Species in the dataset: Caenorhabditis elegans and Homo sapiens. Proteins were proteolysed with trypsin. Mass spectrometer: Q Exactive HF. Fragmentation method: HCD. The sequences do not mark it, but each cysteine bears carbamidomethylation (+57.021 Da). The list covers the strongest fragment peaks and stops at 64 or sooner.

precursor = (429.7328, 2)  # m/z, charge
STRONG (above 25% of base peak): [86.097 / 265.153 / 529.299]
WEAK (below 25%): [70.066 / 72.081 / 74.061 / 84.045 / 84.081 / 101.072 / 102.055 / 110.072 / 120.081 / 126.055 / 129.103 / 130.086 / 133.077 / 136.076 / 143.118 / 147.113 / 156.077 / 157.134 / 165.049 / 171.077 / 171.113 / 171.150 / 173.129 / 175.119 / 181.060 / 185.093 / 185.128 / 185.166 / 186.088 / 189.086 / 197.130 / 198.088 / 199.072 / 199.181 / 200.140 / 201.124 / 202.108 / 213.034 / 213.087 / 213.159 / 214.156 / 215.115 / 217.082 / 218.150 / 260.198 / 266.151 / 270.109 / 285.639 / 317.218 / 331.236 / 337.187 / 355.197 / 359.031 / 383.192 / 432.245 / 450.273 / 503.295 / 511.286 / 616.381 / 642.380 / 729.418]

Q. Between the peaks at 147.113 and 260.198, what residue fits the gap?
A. Between the peaks lies a gap of 113.085, matching leucine or isoleucine (L/I), for which the residue mass is 113.084.

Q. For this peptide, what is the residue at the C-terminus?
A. K, lysine.

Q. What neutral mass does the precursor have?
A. Using (m/z − 1.00728) × 2, the mass is 857.451 Da.

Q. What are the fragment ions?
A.
70.066 → imm(P)
84.045 → imm(E-H2O)
84.081 → imm(K-NH3)
86.097 → imm(L/I)
102.055 → a1
129.103 → y1-H2O
130.086 → y1-NH3
143.118 → GI-CO internal
147.113 → y1
171.113 → GI internal
173.129 → SL-CO internal
185.093 → PD-CO internal
189.086 → a2
199.072 → b2-H2O
201.124 → SL internal
213.087 → PD internal
217.082 → b2
260.198 → y2
265.153 → y5 2+
270.109 → PDG internal
317.218 → y3
383.192 → LPDG internal
432.245 → y4
511.286 → y5-H2O
529.299 → y5
642.380 → y6
729.418 → y7

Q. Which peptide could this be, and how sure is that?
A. ESLPDGIK, firm